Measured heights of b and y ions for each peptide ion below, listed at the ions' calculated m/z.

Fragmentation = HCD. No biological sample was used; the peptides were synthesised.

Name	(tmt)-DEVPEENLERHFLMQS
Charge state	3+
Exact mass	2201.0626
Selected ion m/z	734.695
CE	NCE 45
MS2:
106.050 = 110 y(1)
234.108 = 30 y(2)
345.197 = 400 b(1)
365.149 = 10 y(3)
474.240 = 999 b(2)
573.308 = 689 b(3)
670.361 = 20 b(4)
720.862 = 220 b(10)++
789.391 = 50 b(11)++
799.404 = 110 b(5)
918.461 = 10 y(7)
919.468 = 10 b(13)++
928.446 = 60 b(6)
929.444 = 50 y(15)++
1042.489 = 60 b(7)
1155.573 = 10 b(8)
1284.616 = 20 b(9)
END

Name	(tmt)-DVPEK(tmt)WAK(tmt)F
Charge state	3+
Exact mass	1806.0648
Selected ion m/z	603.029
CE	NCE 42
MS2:
166.086 = 100 y(1)
345.197 = 999 b(1)
444.266 = 420 b(2)
514.313 = 120 b(5)++
523.344 = 230 y(2)
541.318 = 40 b(3)
569.363 = 120 y(5)++
594.381 = 310 y(3)
607.353 = 110 b(6)++
642.871 = 80 b(7)++
670.361 = 150 b(4)
682.411 = 400 y(7)++
731.945 = 210 y(8)++
780.461 = 260 y(4)
END

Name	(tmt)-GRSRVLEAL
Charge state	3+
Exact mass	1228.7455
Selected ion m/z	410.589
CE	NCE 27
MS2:
132.102 = 870 y(1)
203.139 = 322 y(2)
222.150 = 129 b(2)++
343.717 = 97 b(4)++
393.251 = 32 b(5)++
449.793 = 97 b(6)++
514.314 = 999 b(7)++
549.833 = 612 b(8)++
787.467 = 32 y(7)
END

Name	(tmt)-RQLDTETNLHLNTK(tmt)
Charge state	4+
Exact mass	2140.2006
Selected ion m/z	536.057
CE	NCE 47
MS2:
193.639 = 40 b(1)++
257.669 = 80 b(2)++
314.211 = 50 b(3)++
371.724 = 999 b(4)++
376.276 = 500 y(1)
386.271 = 130 b(1)
421.258 = 20 y(5)++
422.248 = 130 b(5)++
477.323 = 310 y(2)
486.769 = 539 b(6)++
537.293 = 350 b(7)++
591.366 = 430 y(3)
594.315 = 889 b(8)++
627.414 = 20 b(3)
650.857 = 40 b(9)++
704.450 = 190 y(4)
742.441 = 140 b(4)
841.509 = 20 y(5)
843.489 = 20 b(5)
972.531 = 70 b(6)
1073.579 = 30 b(7)
1187.622 = 100 b(8)
1300.706 = 10 b(9)
END

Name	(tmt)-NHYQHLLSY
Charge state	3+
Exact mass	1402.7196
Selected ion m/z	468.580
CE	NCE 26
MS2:
182.081 = 300 y(1)
241.140 = 20 b(2)++
269.113 = 300 y(2)
322.671 = 10 b(3)++
344.213 = 30 b(1)
386.701 = 60 b(4)++
455.230 = 999 b(5)++
481.272 = 60 b(2)
511.772 = 629 b(6)++
568.314 = 190 b(7)++
611.830 = 90 b(8)++
644.335 = 50 b(3)
772.394 = 230 b(4)
909.453 = 40 b(5)
END

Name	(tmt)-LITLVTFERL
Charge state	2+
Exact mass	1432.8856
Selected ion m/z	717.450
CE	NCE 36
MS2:
132.102 = 20 y(1)
288.203 = 380 y(2)
343.254 = 999 b(1)
417.246 = 40 y(3)
456.338 = 420 b(2)
557.386 = 340 b(3)
564.314 = 60 y(4)
651.903 = 310 b(9)++
665.362 = 140 y(5)
670.470 = 559 b(4)
764.430 = 170 y(6)
769.539 = 460 b(5)
870.586 = 320 b(6)
877.514 = 130 y(7)
978.562 = 559 y(8)
1017.655 = 30 b(7)
1091.646 = 470 y(9)
1146.697 = 130 b(8)
END

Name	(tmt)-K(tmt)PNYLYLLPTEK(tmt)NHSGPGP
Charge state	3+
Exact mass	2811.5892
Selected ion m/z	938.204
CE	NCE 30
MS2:
116.071 = 20 y(1)
173.092 = 20 y(2)
270.145 = 100 y(3)
294.218 = 10 b(1)++
327.166 = 40 y(4)
414.198 = 30 y(5)
481.297 = 70 b(4)++
511.783 = 20 y(8)++
537.839 = 220 b(5)++
551.257 = 40 y(6)
587.428 = 130 b(1)
619.371 = 599 b(6)++
665.300 = 30 y(7)
675.354 = 280 y(11)++
675.913 = 999 b(7)++
731.896 = 80 y(12)++
732.455 = 609 b(8)++
788.438 = 30 y(13)++
896.026 = 10 b(11)++
926.512 = 30 y(15)++
1022.558 = 30 y(8)
1074.671 = 70 b(5)
1113.591 = 20 y(18)++
1131.677 = 40 b(13)++
1151.601 = 20 y(9)
1200.206 = 70 b(14)++
1237.734 = 40 b(6)
1243.722 = 30 b(15)++
1252.648 = 20 y(10)
1272.233 = 30 b(16)++
1320.760 = 10 b(17)++
1349.701 = 390 y(11)
1462.785 = 40 y(12)
1463.903 = 100 b(8)
1575.869 = 10 y(13)
END

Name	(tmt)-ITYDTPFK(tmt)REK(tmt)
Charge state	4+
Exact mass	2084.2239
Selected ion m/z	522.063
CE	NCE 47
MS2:
331.213 = 50 y(3)++
343.254 = 899 b(1)
376.276 = 430 y(1)
389.253 = 20 y(5)+++
421.604 = 160 y(6)+++
444.302 = 919 b(2)
455.287 = 320 y(7)+++
505.318 = 380 y(2)
509.842 = 20 y(4)++
581.666 = 20 y(10)+++
607.365 = 270 b(3)
631.903 = 80 y(6)++
661.419 = 60 y(3)
682.427 = 100 y(7)++
722.392 = 999 b(4)
739.940 = 40 y(8)++
821.472 = 20 y(9)++
823.440 = 110 b(5)
871.996 = 40 y(10)++
END

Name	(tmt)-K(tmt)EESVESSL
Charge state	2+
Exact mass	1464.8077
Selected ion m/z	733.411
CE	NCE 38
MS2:
132.102 = 50 y(1)
219.134 = 130 y(2)
306.166 = 20 y(3)
466.776 = 450 b(4)++
516.310 = 350 b(5)++
580.832 = 999 b(6)++
587.428 = 50 b(1)
624.348 = 509 b(7)++
667.864 = 200 b(8)++
716.471 = 30 b(2)
845.513 = 50 b(3)
932.545 = 70 b(4)
1031.614 = 60 b(5)
1160.656 = 70 b(6)
1247.688 = 30 b(7)
END

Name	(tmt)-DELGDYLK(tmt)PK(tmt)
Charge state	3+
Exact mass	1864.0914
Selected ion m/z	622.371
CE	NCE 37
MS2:
345.197 = 210 b(1)
376.276 = 140 y(1)
415.797 = 110 y(3)++
472.339 = 100 y(4)++
473.328 = 999 y(2)
474.240 = 240 b(2)
553.871 = 639 y(5)++
587.324 = 110 b(3)
611.384 = 40 y(6)++
639.895 = 100 y(7)++
644.345 = 60 b(4)
696.437 = 110 y(8)++
696.892 = 440 b(8)++
745.419 = 10 b(9)++
759.372 = 719 b(5)
760.958 = 110 y(9)++
830.586 = 70 y(3)
922.436 = 190 b(6)
943.670 = 30 y(4)
1035.520 = 140 b(7)
1106.734 = 20 y(5)
1278.782 = 20 y(7)
1392.777 = 20 b(8)
END

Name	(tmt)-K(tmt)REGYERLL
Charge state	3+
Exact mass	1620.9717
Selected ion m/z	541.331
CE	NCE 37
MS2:
132.102 = 378 y(1)
245.186 = 166 y(2)
294.218 = 121 b(1)++
372.268 = 287 b(2)++
401.287 = 439 y(3)
436.790 = 287 b(3)++
465.300 = 121 b(4)++
518.283 = 182 y(8)++
546.832 = 106 b(5)++
611.353 = 999 b(6)++
750.414 = 424 y(6)
879.457 = 242 y(7)
END

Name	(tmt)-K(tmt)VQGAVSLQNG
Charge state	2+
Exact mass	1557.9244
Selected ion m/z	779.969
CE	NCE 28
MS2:
190.082 = 40 y(2)
318.141 = 140 y(3)
431.225 = 30 y(4)
471.810 = 120 b(5)++
518.257 = 40 y(5)
521.345 = 320 b(6)++
564.861 = 509 b(7)++
587.428 = 70 b(1)
617.325 = 10 y(6)
621.403 = 410 b(8)++
685.432 = 999 b(9)++
686.497 = 50 b(2)
742.453 = 460 b(10)++
745.384 = 10 y(8)
814.555 = 60 b(3)
871.577 = 20 b(4)
942.614 = 90 b(5)
1041.682 = 150 b(6)
1128.714 = 90 b(7)
1241.798 = 100 b(8)
1369.857 = 20 b(9)
END

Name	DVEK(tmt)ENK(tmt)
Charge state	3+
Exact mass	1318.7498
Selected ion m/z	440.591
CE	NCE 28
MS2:
215.103 = 330 b(2)
344.145 = 80 b(3)
351.205 = 90 b(4)++
376.276 = 310 y(1)
415.727 = 30 b(5)++
488.813 = 599 y(4)++
490.319 = 400 y(2)
553.335 = 999 y(5)++
619.361 = 300 y(3)
701.403 = 70 b(4)
END